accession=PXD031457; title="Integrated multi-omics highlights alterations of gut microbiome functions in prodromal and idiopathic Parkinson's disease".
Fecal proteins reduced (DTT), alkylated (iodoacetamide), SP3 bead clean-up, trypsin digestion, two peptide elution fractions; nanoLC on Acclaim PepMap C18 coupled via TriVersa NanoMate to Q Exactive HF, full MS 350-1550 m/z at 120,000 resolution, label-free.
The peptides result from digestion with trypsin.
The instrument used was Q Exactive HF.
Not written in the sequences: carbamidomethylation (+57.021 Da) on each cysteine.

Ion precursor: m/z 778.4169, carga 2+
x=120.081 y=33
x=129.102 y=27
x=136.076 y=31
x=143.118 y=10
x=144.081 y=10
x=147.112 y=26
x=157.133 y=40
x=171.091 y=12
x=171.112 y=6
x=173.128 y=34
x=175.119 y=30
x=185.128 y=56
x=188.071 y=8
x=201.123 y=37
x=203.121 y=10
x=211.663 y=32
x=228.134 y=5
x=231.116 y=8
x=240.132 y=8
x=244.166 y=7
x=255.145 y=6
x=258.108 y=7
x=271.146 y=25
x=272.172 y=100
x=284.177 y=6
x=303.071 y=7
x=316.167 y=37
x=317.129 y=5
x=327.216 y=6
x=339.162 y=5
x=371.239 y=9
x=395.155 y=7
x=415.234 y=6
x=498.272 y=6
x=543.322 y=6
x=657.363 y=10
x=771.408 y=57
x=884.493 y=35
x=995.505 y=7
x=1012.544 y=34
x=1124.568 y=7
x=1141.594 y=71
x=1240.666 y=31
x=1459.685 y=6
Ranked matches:
1. ALMVEQLNNTAVPR: 0.99
Monoisotopic mass: 1554.8188 Da
Measured neutral mass: 1554.819 Da
Residues the ladder does not order: A1-L2, T10-A11
Peak labels:
x=120.081 y=33 n/a
x=129.102 y=27 n/a
x=136.076 y=31 n/a
x=143.118 y=10 internal-AV-28
x=144.081 y=10 n/a
x=147.112 y=26 n/a
x=157.133 y=40 a2
x=171.091 y=12 n/a
x=171.112 y=6 internal-AV
x=173.128 y=34 n/a
x=175.119 y=30 y1
x=185.128 y=56 b2
x=188.071 y=8 n/a
x=201.123 y=37 n/a
x=203.121 y=10 internal-MV-28
x=211.663 y=32 n/a
x=228.134 y=5 internal-LN
x=231.116 y=8 internal-MV
x=240.132 y=8 n/a
x=244.166 y=7 n/a
x=255.145 y=6 y2-17
x=258.108 y=7 internal-EQ
x=271.146 y=25 n/a
x=272.172 y=100 y2
x=284.177 y=6 n/a
x=303.071 y=7 n/a
x=316.167 y=37 b3
x=317.129 y=5 n/a
x=327.216 y=6 n/a
x=339.162 y=5 n/a
x=371.239 y=9 y3
x=395.155 y=7 n/a
x=415.234 y=6 b4
x=498.272 y=6 n/a
x=543.322 y=6 y5
x=657.363 y=10 y6
x=771.408 y=57 y7
x=884.493 y=35 y8
x=995.505 y=7 b9-18
x=1012.544 y=34 y9
x=1124.568 y=7 y10-17
x=1141.594 y=71 y10
x=1240.666 y=31 y11
x=1459.685 y=6 n/a